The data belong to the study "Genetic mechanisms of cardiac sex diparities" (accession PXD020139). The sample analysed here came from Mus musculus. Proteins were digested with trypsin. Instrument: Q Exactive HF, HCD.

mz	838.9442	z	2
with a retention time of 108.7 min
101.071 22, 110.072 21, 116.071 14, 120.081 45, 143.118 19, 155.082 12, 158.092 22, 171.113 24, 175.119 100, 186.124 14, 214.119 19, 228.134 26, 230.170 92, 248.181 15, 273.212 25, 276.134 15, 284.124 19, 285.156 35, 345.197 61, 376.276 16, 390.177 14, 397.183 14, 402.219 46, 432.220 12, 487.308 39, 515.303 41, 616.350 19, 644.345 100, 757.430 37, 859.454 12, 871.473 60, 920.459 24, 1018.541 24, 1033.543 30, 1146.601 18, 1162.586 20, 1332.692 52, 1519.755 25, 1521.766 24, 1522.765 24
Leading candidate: (+229.16)-DGIEINFQVQER (99%)
Chemical formula: C70[13C]4H118N19[15N]O24
Calculated mass: 1675.8732 Da
Mass error: +0.4 ppm
Matched intensity: 77%
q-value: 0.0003
Fragment annotation:
- 101.07: Q immonium
- 120.08: F immonium
- 143.12: int(GI-CO)
- 158.09: y1-NH3
- 171.11: int(GI)
- 175.12: y1
- 228.13: int(IN)
- 230.17: tag ion
- 276.13: int(FQ)
- 345.20: b1
- 390.18: int(NFQ)
- 402.22: b2
- 432.22: y3
- 487.31: a3
- 515.30: b3
- 616.35: a4
- 644.35: b4
- 757.43: b5
- 871.47: b6
- 920.46: y7
- 1018.54: b7
- 1033.54: y8
- 1146.60: b8
- 1162.59: y9
- 1332.69: y11